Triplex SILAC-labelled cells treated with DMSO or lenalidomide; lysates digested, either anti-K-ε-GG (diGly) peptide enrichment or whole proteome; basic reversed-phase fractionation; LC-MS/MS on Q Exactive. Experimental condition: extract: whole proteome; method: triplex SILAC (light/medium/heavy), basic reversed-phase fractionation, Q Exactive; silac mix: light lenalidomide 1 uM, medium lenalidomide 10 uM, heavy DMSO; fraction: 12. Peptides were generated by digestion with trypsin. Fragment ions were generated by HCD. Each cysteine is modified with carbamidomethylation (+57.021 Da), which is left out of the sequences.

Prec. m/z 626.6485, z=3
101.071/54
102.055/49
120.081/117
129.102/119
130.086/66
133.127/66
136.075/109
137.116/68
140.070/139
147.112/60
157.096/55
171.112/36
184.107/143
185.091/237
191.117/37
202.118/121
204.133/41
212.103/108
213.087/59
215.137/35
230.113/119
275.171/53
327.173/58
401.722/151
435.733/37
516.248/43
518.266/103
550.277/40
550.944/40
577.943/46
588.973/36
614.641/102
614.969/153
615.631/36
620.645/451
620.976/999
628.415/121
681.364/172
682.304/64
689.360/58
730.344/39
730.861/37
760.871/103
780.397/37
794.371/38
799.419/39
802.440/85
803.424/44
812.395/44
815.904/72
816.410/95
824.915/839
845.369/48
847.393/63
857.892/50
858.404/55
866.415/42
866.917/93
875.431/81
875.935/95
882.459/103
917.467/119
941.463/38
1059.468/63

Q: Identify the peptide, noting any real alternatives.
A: QTPSREYVDLEREAGK [firm, 99%]

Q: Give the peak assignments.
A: [(147.112, "y1 +K"), (204.133, "y2 +G"), (275.171, "y3 +A"), (689.360, "y6 +ERE"), (802.440, "y7 +L"), (401.722, "y7++"), (917.467, "y8 +D"), (824.915, "y14++"), (550.277, "y14+++"), (875.431, "y15++ +T"), (230.113, "b2 +QT"), (866.415, "b15++"), (129.102, "y1-H2O"), (130.086, "y1-NH3"), (815.904, "y14-H2O++"), (816.410, "y14-NH3++"), (212.103, "b2-H2O"), (213.087, "b2-NH3"), (845.369, "b7-NH3"), (1059.468, "b9-NH3"), (101.071, "a1"), (202.118, "a2"), (620.645, "p-H2O+++"), (620.976, "p-NH3+++"), (157.096, "PS-CO internal"), (185.091, "PS internal"), (102.055, "Imm-E"), (136.075, "Imm-Y"), (875.935, "y15++ 13C")]